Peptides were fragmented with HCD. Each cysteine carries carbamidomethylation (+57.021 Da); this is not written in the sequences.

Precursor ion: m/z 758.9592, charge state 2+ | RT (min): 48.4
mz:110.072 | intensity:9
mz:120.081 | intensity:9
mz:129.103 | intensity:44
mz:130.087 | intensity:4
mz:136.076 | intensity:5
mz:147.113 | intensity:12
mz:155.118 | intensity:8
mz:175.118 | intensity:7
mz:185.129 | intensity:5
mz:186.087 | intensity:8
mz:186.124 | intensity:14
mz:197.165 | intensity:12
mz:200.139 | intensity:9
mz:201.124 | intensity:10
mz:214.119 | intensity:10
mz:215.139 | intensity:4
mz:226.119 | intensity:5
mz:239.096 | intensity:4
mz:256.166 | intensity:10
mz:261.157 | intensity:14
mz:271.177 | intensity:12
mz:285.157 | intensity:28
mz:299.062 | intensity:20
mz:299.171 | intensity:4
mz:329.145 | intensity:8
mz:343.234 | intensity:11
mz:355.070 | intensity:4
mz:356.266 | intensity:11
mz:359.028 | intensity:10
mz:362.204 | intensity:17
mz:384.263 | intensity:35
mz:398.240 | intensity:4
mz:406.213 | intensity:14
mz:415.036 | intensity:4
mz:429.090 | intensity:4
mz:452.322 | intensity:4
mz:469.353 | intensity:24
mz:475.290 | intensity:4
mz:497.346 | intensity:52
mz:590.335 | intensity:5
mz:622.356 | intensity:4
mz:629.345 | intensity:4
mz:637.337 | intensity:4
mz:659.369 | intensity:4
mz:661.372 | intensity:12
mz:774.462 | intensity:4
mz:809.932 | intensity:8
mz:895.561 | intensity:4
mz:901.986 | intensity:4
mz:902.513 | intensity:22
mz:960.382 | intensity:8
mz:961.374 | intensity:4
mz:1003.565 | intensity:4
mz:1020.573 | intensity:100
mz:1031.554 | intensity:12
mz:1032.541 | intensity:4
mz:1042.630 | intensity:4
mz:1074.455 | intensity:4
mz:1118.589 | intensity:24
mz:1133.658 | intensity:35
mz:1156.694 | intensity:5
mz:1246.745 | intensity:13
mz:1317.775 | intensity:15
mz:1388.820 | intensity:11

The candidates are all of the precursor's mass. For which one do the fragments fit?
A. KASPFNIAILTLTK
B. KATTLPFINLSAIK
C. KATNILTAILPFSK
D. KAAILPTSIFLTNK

D, KAAILPTSIFLTNK. Matched b and y ions stand at 5 for A, 4 for B, 4 for C and 16 for D.

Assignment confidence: 99%
Explained peaks: 1020.57 y9 | 497.35 b5 | 129.10 y1-H2O | 1133.66 y10 | 384.26 b4 | 469.35 a5 | 362.20 y3 | 1317.78 y12 | 261.16 y2 | 1246.75 y11 | 147.11 y1 | 271.18 b3 | 356.27 a4 | 1388.82 y13 | 256.17 int(AAI) | 201.12 int(SI) | 200.14 b2 | 120.08 imm F | 185.13 int(AI) | 622.36 y5 | 475.29 y4 | 895.56 b9 | 215.14 int(LT) | 1042.63 b10 | 130.09 y1-NH3